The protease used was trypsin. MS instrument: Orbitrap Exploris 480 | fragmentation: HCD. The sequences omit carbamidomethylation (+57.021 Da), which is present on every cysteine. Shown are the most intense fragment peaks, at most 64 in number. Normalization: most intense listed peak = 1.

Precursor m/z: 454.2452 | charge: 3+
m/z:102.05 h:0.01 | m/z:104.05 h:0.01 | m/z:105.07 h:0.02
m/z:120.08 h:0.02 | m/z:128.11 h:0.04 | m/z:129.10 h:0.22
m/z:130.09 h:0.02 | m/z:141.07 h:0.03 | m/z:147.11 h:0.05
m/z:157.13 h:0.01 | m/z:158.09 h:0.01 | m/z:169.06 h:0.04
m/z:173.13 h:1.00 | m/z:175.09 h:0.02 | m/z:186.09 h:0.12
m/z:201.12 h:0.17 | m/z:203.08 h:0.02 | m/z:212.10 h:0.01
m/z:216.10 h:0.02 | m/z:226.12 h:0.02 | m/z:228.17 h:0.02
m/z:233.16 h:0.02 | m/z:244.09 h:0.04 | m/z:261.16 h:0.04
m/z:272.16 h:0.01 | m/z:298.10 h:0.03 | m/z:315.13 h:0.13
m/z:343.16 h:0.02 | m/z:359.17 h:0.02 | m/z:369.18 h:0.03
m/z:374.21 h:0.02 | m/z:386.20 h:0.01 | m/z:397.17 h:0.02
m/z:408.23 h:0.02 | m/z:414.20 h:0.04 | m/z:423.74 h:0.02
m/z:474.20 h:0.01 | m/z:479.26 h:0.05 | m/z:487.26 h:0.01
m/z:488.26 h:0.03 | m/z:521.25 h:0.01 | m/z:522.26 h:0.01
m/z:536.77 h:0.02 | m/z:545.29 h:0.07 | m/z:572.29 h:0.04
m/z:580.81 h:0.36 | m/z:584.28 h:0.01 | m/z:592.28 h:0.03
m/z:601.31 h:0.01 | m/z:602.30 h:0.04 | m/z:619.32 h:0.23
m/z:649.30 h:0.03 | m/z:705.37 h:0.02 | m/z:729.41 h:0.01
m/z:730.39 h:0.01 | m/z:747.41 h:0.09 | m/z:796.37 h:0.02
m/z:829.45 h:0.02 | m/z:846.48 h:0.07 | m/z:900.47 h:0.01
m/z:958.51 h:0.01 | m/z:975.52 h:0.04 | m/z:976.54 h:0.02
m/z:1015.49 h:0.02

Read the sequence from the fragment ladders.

For the precursor at m/z 454.2452 in charge state 3+, the neutral mass is 1359.714 Da.

The y series is read from the C-terminus and starts from water plus a proton (19.018):
y1 147.11: +128.09 = K
y2 261.16: +114.05 = N
y3 408.23: +147.07 = F
y4 522.26: +114.03 = N
y5 619.32: +97.06 = P
y6 747.41: +128.09 = K
y7 846.48: +99.07 = V
y8 975.52: +129.04 = E
From the end of the y ladder to the whole peptide (MH+): 385.20 = a stretch of undetermined residues

b ions, from the N-terminus, starting at a proton (1.007):
b2 201.12: +200.11 = a gap (could be L/I + S, or T + V, in either order)
b3 272.16: +71.04 = A
b4 386.20: +114.04 = N

Combined: {200.11}ANEVKPNFNK. These steps give only the mass of each gap.

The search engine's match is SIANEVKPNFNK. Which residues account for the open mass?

SI weighs 200.116, for the gap of 200.11.
Calculated mass 1359.715 Da; observed 1359.714 Da.

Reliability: 0.99
Assignments: 102.05 is immonium E; 120.08 is immonium F; 129.10 is y1-H2O; 130.09 is y1-NH3; 147.11 is y1; 158.09 is AN-CO internal; 173.13 is a2; 186.09 is AN internal; 201.12 is b2; 212.10 is PN internal; 216.10 is NE-CO internal; 228.17 is VK internal; 244.09 is NE internal; 261.16 is y2; 272.16 is b3; 315.13 is ANE internal; 343.16 is NEV internal; 359.17 is PNF internal; 369.18 is b4-NH3; 374.21 is y6^2; 386.20 is b4; 408.23 is y3; 414.20 is ANEV internal; 423.74 is y7^2; 479.26 is y8-H2O^2; 487.26 is KPNF internal; 488.26 is y8^2; 522.26 is y4; 536.77 is y9-NH3^2; 545.29 is y9^2; 572.29 is y10-NH3^2; 580.81 is y10^2; 602.30 is y5-NH3; 619.32 is y5; 730.39 is y6-NH3; 747.41 is y6; 829.45 is y7-NH3; 846.48 is y7; 975.52 is y8